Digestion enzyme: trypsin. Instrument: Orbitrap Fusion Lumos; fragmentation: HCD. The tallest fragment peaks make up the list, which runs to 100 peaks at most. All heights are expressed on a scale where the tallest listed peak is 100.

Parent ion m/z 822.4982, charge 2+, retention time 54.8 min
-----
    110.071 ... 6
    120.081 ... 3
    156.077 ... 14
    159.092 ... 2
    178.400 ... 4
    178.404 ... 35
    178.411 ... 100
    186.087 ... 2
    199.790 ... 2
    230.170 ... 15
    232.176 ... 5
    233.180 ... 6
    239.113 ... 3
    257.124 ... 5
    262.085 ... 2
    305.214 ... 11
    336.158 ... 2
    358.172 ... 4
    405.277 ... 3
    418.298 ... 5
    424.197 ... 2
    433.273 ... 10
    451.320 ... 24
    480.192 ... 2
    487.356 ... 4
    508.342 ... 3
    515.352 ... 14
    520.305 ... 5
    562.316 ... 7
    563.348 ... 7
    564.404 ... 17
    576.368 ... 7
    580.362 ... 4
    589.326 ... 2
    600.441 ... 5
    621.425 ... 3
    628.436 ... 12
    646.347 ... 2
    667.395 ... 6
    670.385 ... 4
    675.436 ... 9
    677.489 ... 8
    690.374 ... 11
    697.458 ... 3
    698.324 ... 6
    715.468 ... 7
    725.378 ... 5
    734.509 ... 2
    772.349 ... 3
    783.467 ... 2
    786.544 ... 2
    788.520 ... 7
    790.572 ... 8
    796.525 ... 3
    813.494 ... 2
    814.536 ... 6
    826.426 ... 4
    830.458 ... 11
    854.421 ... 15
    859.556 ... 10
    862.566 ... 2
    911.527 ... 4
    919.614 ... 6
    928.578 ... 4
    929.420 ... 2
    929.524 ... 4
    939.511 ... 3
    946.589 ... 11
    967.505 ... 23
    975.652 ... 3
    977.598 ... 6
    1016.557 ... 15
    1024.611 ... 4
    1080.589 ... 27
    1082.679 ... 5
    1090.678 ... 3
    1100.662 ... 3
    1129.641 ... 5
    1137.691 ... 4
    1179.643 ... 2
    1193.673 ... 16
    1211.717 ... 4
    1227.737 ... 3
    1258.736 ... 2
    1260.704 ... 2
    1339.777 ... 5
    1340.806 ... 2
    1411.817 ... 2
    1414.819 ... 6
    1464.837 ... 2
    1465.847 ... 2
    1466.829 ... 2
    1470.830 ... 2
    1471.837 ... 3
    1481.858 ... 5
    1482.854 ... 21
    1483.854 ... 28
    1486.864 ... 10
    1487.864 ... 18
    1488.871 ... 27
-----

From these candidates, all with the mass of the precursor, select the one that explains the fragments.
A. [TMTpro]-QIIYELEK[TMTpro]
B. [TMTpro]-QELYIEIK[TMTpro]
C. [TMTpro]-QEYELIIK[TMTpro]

C ([TMTpro]-QEYELIIK[TMTpro]).

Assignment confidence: high, 99%
Interpreted peaks: {"305.214": "cleaved tag", "405.277": "a1", "433.273": "b1", "451.320": "y1", "562.316": "b2", "564.404": "y2", "677.489": "y3", "725.378": "b3", "790.572": "y4", "813.494": "prec-H2O++", "826.426": "a4", "854.421": "b4", "919.614": "y5", "939.511": "a5", "967.505": "b5", "1080.589": "b6", "1082.679": "y6", "1193.673": "b7", "1211.717": "y7"}